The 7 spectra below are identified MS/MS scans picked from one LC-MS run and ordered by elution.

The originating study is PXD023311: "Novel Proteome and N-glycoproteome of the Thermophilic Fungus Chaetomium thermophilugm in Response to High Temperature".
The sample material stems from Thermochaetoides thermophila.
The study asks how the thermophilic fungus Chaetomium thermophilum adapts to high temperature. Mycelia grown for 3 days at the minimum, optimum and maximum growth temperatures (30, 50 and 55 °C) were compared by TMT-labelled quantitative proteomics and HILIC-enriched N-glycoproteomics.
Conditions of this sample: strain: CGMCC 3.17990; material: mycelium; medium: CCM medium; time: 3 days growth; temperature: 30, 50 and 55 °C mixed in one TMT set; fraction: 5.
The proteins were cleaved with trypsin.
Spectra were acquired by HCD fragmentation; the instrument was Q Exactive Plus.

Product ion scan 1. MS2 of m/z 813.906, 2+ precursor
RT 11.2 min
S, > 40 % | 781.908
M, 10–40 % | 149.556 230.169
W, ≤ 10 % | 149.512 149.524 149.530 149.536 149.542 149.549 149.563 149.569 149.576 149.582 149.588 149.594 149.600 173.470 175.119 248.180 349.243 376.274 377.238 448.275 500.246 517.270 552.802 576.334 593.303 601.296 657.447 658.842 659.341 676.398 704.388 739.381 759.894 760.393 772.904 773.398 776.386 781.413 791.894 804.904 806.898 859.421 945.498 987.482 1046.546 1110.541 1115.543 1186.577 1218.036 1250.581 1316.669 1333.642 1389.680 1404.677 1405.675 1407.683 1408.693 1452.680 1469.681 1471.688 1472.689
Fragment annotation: 781.908 precursor-CH4SO++ | 230.169 whole tag | 1186.577 y12-CH4SO | 377.238 b1 | 175.119 y1 | 517.270 y5 | 704.388 b4 | 859.421 y9-CH4SO | 804.904 precursor-H2O++ | 987.482 y10-CH4SO | 576.334 b3 | 349.243 a1 | 776.386 y8 | 676.398 a4 | 448.275 b2 | 1046.546 b8-CH4SO | 601.296 y6-NH3 | 500.246 y5-NH3 | 1115.543 y11-CH4SO | 1250.581 y12 | 945.498 b7-CH4SO | 1110.541 b8 | 1452.680 b12
Hits:
* [+229.1629]-FAQQM[+15.9949]GTTPSSAR - 90%
Chemical formula: C65[13C]4H112N19[15N]O23S
Backbone bonds with an ion: 7 of 12
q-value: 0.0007
Organism: Chaetomium thermophilum
Measured neutral mass: 1625.797 Da

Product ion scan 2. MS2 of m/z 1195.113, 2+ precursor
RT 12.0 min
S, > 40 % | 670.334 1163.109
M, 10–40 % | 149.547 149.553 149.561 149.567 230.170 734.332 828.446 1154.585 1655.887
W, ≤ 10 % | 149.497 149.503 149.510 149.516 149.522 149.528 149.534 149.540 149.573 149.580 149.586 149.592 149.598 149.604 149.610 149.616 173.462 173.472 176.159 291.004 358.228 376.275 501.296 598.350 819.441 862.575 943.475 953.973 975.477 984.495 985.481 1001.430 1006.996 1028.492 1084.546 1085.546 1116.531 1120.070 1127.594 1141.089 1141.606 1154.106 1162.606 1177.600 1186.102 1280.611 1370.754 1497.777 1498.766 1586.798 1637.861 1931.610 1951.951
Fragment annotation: 1163.109 precursor-CH4SO++ | 670.334 b5-CH4SO | 1655.887 y10 | 734.332 b5 | 828.446 y10++ | 230.170 whole tag | 862.575 y3 | 376.275 y1 | 358.228 b2 | 1186.102 precursor-H2O++ | 1370.754 y7 | 819.441 y10-H2O++ | 1637.861 y10-H2O
Hits:
* [+229.1629]-GAM[+15.9949]NDPSTSEYEK[+229.1629]EK[+229.1629] - 90%
Chemical formula: C93[13C]12H168N21[15N]3O36S
Backbone bonds with an ion: 5 of 14
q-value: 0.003
Organism: Chaetomium thermophilum
Measured neutral mass: 2388.211 Da

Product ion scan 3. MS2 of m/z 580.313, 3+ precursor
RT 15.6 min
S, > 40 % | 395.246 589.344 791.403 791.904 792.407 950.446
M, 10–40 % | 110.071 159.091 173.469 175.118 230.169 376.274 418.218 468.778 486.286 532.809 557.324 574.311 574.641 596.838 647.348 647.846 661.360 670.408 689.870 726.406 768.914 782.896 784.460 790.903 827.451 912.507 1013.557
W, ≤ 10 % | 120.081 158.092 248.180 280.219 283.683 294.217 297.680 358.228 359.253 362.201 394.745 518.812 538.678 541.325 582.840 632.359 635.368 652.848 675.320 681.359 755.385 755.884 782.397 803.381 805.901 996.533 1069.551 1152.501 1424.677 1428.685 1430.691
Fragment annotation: 395.246 b3++ | 950.446 y7 | 689.870 b8++ | 574.641 precursor-NH3+++ | 175.118 y1 | 661.360 b7++ | 418.218 y3 | 532.809 b5++ | 230.169 whole tag | 574.311 precursor-H2O+++ | 159.091 immonium W | 596.838 b6++ | 468.778 b4++ | 803.381 y6 | 675.320 y5 | 1152.501 y9 | 158.092 y1-NH3 | 120.081 immonium F | 681.359 b8-NH3++ | 652.848 b7-NH3++ | 294.217 b1++
Hits:
* [+229.1629]-K[+229.1629]SDFQQEGWR - 99%
Chemical formula: C72[13C]8H121N19[15N]2O22
Backbone bonds with an ion: 8 of 9
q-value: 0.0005
Organism: Chaetomium thermophilum
Measured neutral mass: 1737.917 Da

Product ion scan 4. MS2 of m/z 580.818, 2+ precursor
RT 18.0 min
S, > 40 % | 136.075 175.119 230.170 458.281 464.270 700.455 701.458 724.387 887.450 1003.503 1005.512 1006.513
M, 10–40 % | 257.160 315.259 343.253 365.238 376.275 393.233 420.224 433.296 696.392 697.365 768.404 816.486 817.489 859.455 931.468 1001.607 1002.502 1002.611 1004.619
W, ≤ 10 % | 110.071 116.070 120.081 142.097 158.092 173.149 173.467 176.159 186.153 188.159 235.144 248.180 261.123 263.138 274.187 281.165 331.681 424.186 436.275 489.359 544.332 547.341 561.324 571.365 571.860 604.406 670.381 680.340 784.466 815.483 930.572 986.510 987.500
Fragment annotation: 230.170 whole tag | 175.119 y1 | 724.387 b4 | 464.270 b2 | 887.450 b5 | 136.075 immonium Y | 393.233 b1 | 697.365 y5 | 768.404 y6 | 365.238 a1 | 859.455 a5 | 257.160 y2-NH3 | 696.392 a4 | 420.224 y3-NH3 | 986.510 b6 | 158.092 y1-NH3 | 424.186 int. PYY | 436.275 a2 | 680.340 y5-NH3 | 561.324 b3 | 274.187 y2
Hits:
* [+229.1629]-YAPYYVR - 99%
Chemical formula: C54[13C]4H82N11[15N]O13
Backbone bonds with an ion: 6 of 6
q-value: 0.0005
Organism: Chaetomium thermophilum
Measured neutral mass: 1159.621 Da

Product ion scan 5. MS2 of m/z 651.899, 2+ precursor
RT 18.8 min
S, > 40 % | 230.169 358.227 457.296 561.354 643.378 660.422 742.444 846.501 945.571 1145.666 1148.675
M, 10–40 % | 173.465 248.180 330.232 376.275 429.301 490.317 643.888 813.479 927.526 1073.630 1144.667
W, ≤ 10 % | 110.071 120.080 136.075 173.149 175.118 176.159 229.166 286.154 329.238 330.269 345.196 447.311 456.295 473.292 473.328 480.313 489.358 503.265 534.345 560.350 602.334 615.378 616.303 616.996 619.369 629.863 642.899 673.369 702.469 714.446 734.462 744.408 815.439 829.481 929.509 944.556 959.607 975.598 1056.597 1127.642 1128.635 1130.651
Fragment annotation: 230.169 whole tag | 358.227 b1 | 846.501 y5 | 457.296 b2 | 643.378 b3 | 561.354 y3 | 945.571 y6 | 660.422 y4 | 742.444 b4 | 376.275 y1 | 490.317 y2 | 330.232 a1 | 813.479 b5 | 429.301 a2 | 927.526 b6 | 615.378 a3 | 642.899 precursor-H2O++ | 829.481 y5-NH3 | 473.292 y6++ | 714.446 a4 | 286.154 int. VW
Hits:
* [+229.1629]-QVWVANK[+229.1629] - 99%
Chemical formula: C55[13C]8H101N13[15N]2O14
Backbone bonds with an ion: 6 of 6
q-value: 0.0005
Organism: Chaetomium thermophilum
Measured neutral mass: 1301.783 Da
Further peaks fit a co-eluting peptide: [+229.1629]-DSAVAAALK[+229.1629] (2+, m/z 652.40): 489.358 y2 | 503.265 b3 | 602.334 b4 | 673.369 b5 | 702.469 y5 | 744.408 b6 | 815.439 b7 | 959.607 y8

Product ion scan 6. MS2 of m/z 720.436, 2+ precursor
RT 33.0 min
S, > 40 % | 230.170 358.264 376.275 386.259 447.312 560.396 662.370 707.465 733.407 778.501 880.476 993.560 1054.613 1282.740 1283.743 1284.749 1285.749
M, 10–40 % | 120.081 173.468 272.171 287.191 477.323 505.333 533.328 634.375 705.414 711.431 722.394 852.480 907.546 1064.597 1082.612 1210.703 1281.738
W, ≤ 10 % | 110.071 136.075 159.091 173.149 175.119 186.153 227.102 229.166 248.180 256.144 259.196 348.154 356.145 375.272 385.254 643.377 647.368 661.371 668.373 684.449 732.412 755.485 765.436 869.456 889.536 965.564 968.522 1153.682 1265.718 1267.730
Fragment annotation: 230.170 whole tag | 662.370 b4 | 376.275 y1 | 880.476 b6 | 733.407 b5 | 386.259 b2 | 447.312 y2 | 778.501 y5 | 993.560 b7 | 1054.613 y7 | 707.465 y4 | 560.396 y3 | 358.264 a2 | 287.191 b1 | 533.328 b3 | 1064.597 b8 | 907.546 y6 | 711.431 precursor-H2O++ | 634.375 a4 | 120.081 immonium F | 852.480 a6 | 505.333 a3 | 705.414 a5 | 1153.682 y8 | 259.196 a1 | 965.564 a7 | 889.536 y6-H2O | 348.154 int. FEA
Hits:
* [+229.1629]-GVFEAFLAK[+229.1629] - 99%
Chemical formula: C64[13C]8H112N12[15N]2O16
Backbone bonds with an ion: 8 of 8
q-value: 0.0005
Organism: Chaetomium thermophilum
Measured neutral mass: 1438.857 Da

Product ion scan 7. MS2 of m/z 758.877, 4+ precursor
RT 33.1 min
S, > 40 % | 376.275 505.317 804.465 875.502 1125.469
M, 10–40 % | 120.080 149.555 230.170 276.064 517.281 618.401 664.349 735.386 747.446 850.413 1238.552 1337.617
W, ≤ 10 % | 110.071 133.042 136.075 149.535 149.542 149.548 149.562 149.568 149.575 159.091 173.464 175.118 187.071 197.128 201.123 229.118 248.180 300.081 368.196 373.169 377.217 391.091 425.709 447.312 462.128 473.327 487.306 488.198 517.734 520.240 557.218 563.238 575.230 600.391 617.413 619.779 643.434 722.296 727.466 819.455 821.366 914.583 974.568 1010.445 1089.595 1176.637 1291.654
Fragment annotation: 1125.469 b8 | 505.317 y2 | 875.502 y6 | 804.465 y5 | 376.275 y1 | 735.386 b5 | 618.401 y3 | 850.413 b6 | 664.349 b4 | 1238.552 b9 | 120.080 immonium F | 517.281 b3 | 230.170 whole tag | 276.064 int. DC[+57.0215] | 1337.617 b10 | 747.446 y4 | 974.568 y7 | 391.091 int. DC[+57.0215]D | 373.169 int. SGLD | 1291.654 y10 | 187.071 int. AD | 1176.637 y9 | 201.123 int. DI-CO | 487.306 y2-H2O | 1010.445 b7 | 600.391 y3-H2O | 1089.595 y8 | 229.118 int. DI | 133.042 immonium C(cam) | 462.128 int. ADC[+57.0215]D
Hits:
* [+229.1629]-ASEFADC[+57.0215]DIVFSGLDSDVAGEIEK[+229.1629] - 99%
Chemical formula: C126[13C]8H208N28[15N]2O47S
Backbone bonds with an ion: 18 of 23
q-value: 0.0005
Organism: Chaetomium thermophilum
Measured neutral mass: 3031.479 Da